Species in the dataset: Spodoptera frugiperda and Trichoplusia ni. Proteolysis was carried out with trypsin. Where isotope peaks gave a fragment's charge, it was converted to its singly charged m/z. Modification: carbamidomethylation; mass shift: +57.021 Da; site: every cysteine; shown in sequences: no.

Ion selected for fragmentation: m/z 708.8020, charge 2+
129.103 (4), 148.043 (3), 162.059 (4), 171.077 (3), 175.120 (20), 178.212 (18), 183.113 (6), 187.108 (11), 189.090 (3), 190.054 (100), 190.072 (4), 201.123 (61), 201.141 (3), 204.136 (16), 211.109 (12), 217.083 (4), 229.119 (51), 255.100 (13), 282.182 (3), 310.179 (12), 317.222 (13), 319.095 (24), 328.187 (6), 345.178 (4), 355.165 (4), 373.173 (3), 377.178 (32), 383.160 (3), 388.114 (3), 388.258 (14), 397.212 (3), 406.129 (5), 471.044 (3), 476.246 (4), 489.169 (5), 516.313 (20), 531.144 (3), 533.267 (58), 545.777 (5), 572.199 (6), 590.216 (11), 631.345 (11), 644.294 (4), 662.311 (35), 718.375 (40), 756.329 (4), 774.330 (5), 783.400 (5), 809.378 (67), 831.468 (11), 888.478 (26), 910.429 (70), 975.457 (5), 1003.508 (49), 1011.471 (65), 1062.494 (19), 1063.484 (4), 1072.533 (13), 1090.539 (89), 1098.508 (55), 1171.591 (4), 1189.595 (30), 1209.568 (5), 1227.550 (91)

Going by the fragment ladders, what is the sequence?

The precursor at m/z 708.8020, charge 2+, has a neutral mass of 1415.589 Da.

y ladder, read from the C-terminal end, beginning with water plus a proton (19.018):
y1 175.120: +156.102 = R
y3 377.178: +202.058 = possibly A + M, or D + S (order not shown)
y4 476.246: +99.068 = V
y5 533.267: +57.021 = G
y6 662.311: +129.044 = E
y7 809.378: +147.067 = F
y8 910.429: +101.051 = T
y9 1011.471: +101.042 = T
y10 1098.508: +87.037 = S
y11 1227.550: +129.042 = E
Gap from the last y ion to MH+: 189.05 = M(+15.99) with the terminal +42.01

Series: b; read from: N-terminus; start: a proton (1.007):
b1 190.054: +189.047 = M(+15.99) with the terminal +42.01
b2 319.095: +129.041 = E
b3 406.129: +87.034 = S

Combined: (ac)-M(ox)ESTTFEGV[202.058 Da]R. These steps give only the mass of each gap.

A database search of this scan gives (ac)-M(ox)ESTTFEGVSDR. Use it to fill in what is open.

- SD: calculated 202.059, observed 202.058
Peptide mass: 1415.587 Da (calculated).

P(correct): 0.99
Labelled peaks:
m/z 162.059: a1+
m/z 175.120: y1+
m/z 187.108: internal VS
m/z 190.054: b1+
m/z 217.083: internal ES
m/z 255.100: b2-CH4SO+
m/z 319.095: b2+
m/z 373.173: internal EGVS
m/z 377.178: y3+
m/z 388.114: b3-H2O+
m/z 406.129: b3+
m/z 476.246: y4+
m/z 489.169: b4-H2O+
m/z 533.267: y5+
m/z 590.216: b5-H2O+
m/z 644.294: y6-H2O+
m/z 662.311: y6+
m/z 809.378: y7+
m/z 910.429: y8+
m/z 1011.471: y9+
m/z 1098.508: y10+
m/z 1227.550: y11+